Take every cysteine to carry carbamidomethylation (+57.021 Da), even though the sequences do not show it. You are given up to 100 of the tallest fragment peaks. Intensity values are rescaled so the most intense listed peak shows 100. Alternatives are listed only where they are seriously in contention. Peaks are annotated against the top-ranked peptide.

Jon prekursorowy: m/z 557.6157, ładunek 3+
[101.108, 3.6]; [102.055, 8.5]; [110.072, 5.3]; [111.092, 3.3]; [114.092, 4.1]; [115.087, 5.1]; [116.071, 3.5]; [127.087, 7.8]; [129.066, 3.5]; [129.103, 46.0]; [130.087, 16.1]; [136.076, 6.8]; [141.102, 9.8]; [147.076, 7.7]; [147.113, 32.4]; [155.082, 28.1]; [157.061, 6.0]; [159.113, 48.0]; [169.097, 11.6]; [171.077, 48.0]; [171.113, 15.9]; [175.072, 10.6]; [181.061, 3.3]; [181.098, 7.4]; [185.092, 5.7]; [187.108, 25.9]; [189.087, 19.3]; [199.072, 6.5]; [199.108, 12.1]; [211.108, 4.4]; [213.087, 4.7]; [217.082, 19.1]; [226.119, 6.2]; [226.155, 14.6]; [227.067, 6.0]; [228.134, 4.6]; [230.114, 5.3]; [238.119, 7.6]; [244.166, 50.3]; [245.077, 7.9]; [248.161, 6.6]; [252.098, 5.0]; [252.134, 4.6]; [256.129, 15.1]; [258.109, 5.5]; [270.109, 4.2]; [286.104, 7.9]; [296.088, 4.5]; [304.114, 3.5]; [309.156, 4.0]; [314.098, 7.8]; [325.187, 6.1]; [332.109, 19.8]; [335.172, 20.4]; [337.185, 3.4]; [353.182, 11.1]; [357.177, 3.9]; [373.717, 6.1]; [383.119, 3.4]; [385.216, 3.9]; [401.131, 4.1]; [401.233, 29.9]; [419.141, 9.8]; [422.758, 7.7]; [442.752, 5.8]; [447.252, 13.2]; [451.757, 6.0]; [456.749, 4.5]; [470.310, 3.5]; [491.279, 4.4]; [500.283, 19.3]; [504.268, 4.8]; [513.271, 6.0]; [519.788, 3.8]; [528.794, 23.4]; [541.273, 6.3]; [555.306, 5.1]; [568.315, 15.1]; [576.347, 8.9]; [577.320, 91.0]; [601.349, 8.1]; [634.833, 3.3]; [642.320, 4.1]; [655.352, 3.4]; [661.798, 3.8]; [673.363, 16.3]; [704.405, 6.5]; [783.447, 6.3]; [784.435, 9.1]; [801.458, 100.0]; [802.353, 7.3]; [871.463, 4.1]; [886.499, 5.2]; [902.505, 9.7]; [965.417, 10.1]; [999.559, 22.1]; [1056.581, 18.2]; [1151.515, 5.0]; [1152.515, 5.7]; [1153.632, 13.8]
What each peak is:
147.113 y_1+
248.161 y_2+
576.347 y_5+
704.405 y_6+
801.458 y_7+
401.233 y_7++
902.505 y_8+
451.757 y_8++
999.559 y_9+
500.283 y_9++
1056.581 y_10+
528.794 y_10++
1153.632 y_11+
577.320 y_11++
634.833 y_12++
187.108 b_2+
129.103 y_1-H2O+
130.087 y_1-NH3+
116.071 y_2-NH3++
783.447 y_7-H2O+
784.435 y_7-NH3+
442.752 y_8-H2O++
491.279 y_9-H2O++
519.788 y_10-H2O++
568.315 y_11-H2O++
169.097 b_2-H2O+
256.129 b_3-H2O+
159.113 a_2+
127.087 int(PG-CO)
147.076 int(SS-CO)
155.082 int(PG)
157.061 int(SS-H2O)
171.113 int(PT-CO)
175.072 int(SS)
181.098 int(PT-H2O)
185.092 int(DP-CO)
189.087 int(SE-CO)
199.072 int(SE-H2O)
199.108 int(PT)
213.087 int(DP)
217.082 int(SE)
226.119 int(PQ)
227.067 int(ED-H2O)
230.114 int(QT)
245.077 int(ED)
252.134 int(PGP)
270.109 int(DPG)
286.104 int(SSE-H2O)
304.114 int(SSE)
314.098 int(SED-H2O)
332.109 int(SED)
353.182 int(PGPT)
419.141 int(SSED)
655.352 int(PQTRAT)
101.108 imm. K
102.055 imm. E
Matches:
  VSSEDPGPTPQTRATK (99%)
Modifications: none
Share of listed intensity explained: 70%
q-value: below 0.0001
Measured neutral mass: 1669.825 Da
Residues the ladder does not order: V1-S2, S3-E4, T12-A14

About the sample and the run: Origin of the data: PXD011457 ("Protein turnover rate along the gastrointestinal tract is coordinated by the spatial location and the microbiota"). Species sampled: Mus musculus. Conditions of this sample: fraction: SAX fraction pH 11. The sample was digested using trypsin. Peptides were fragmented with HCD.